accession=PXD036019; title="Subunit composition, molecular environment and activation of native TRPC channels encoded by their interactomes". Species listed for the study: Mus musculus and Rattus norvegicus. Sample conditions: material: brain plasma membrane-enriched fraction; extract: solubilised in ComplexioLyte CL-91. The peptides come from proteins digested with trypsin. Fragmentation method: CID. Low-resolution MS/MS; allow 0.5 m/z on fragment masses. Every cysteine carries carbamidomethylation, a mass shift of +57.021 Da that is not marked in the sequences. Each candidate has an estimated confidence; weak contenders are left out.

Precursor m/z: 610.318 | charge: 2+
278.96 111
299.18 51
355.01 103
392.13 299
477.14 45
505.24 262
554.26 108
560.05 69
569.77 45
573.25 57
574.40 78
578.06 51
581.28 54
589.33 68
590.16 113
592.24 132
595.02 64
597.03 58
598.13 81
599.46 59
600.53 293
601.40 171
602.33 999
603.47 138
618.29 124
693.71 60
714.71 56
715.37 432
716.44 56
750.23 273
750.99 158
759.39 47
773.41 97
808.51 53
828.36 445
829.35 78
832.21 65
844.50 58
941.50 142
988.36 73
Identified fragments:
- y5, 602.33
- y6 +L, 715.37
- y7 +L, 828.36
- y8 +L, 941.50
- b2 +M[+15.9949]M, 278.96
- b3 +L, 392.13
- b5 +LL, 618.29
- b8 +PCI, 988.36
- a4, 477.14
- y4 or b4, 505.24
- y5 isotope, 603.47
- y6 isotope, 716.44
- y7 isotope, 829.35
Possible peptides:
1. M[+15.9949]MLLLPCIGR	75%
2. MM[+15.9949]LLLPCIGR	25%
Localization is not certain.
Measured neutral mass: 1218.621 Da